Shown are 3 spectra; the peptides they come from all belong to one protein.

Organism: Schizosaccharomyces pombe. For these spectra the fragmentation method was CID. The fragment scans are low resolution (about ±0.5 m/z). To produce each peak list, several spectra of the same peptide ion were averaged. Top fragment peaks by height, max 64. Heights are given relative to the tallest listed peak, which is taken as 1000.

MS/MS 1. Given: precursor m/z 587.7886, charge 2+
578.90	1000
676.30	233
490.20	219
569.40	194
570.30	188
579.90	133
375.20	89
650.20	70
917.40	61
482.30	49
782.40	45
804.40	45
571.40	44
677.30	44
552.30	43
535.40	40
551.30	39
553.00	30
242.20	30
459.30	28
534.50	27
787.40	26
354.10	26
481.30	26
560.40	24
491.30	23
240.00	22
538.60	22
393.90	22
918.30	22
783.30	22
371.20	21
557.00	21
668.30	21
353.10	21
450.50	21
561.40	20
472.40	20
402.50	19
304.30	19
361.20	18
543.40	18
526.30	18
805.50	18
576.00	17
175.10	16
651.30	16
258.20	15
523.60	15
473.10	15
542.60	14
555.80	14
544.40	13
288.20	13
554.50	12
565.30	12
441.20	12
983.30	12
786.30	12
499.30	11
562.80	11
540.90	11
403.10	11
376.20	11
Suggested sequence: QELQSVDAER - confident
Assignments: y_3 375.20, y_4 490.20, y_6 676.30, y_7 804.40, y_8 917.40, y_8++ 459.30, b_3 371.20, y_7-NH3 787.40, b_2-H2O 240.00, b_3-H2O 353.10, b_3-NH3 354.10, b_4-H2O 481.30, b_4-NH3 482.30, b_6-NH3 668.30, b_7-H2O 782.40, precursor-H2O++ 578.90, y_3 iso1 376.20, y_4 iso1 491.30, y_6 iso1 677.30, y_7 iso1 805.50, y_8 iso1 918.30

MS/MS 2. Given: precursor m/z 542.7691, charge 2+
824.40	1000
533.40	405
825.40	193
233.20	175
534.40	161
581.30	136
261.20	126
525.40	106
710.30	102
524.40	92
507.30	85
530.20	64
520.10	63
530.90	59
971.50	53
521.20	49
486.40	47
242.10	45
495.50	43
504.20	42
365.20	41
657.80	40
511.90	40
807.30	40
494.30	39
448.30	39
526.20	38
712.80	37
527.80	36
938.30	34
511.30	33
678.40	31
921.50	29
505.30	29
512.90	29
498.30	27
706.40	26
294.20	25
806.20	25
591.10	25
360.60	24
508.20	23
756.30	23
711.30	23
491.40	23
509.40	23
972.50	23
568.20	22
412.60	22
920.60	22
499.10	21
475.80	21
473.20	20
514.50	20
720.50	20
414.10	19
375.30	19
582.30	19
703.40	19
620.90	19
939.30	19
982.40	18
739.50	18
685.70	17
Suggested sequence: LFNESEAFK - confident
Assignments: y_2 294.20, y_3 365.20, y_4 494.30, y_5 581.30, y_6 710.30, y_7 824.40, y_8 971.50, b_2 261.20, b_4 504.20, b_8-NH3 921.50, a_2 233.20, precursor-H2O++ 533.40, y_5 iso1 582.30, y_6 iso1 711.30, y_7 iso1 825.40, y_8 iso1 972.50

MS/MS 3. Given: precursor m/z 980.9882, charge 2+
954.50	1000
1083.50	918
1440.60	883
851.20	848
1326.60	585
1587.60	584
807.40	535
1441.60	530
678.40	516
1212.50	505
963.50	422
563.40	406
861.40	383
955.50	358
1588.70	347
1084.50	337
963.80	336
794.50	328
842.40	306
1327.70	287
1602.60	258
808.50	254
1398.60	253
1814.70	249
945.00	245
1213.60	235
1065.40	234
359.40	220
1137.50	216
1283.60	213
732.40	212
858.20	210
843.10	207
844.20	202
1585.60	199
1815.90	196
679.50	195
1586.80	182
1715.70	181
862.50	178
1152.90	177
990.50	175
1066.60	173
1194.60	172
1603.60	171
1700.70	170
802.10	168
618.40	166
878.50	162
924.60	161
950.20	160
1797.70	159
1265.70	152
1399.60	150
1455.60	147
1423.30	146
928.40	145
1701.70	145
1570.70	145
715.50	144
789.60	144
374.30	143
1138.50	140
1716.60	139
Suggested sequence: LFLFNNEEFEDGFLVK - confident
Assignments: y_3 359.40, y_5 563.40, y_6 678.40, y_7 807.40, y_8 954.50, y_9 1083.50, y_10 1212.50, y_11 1326.60, y_12 1440.60, y_13 1587.60, y_13++ 794.50, y_14 1700.70, y_14++ 851.20, y_15++ 924.60, b_3 374.30, b_7 878.50, b_10 1283.60, b_11 1398.60, b_12 1455.60, b_13 1602.60, b_14 1715.70, b_15 1814.70, y_9-H2O 1065.40, y_10-H2O 1194.60, y_13-NH3 1570.70, b_5-NH3 618.40, b_6-NH3 732.40, b_7-NH3 861.40, b_8-NH3 990.50, b_9-NH3 1137.50, b_13-NH3 1585.60, y_6 iso1 679.50, y_7 iso1 808.50, b_7-NH3 iso1 862.50, y_8 iso1 955.50, y_9-H2O iso1 1066.60, y_9 iso1 1084.50, b_9-NH3 iso1 1138.50, y_10 iso1 1213.60, y_11 iso1 1327.70, b_11 iso1 1399.60, y_12 iso1 1441.60, y_13 iso1 1588.70, b_13 iso1 1603.60, y_14 iso1 1701.70, b_14 iso1 1716.60

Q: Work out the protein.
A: Transcription elongation factor spt5 (spt5, O13936).

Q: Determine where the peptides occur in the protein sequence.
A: QELQSVDAER (197-206), LFNESEAFK (391-399), LFLFNNEEFEDGFLVK (412-427).

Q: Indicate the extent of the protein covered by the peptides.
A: Coverage = 35/990 residues = 4%.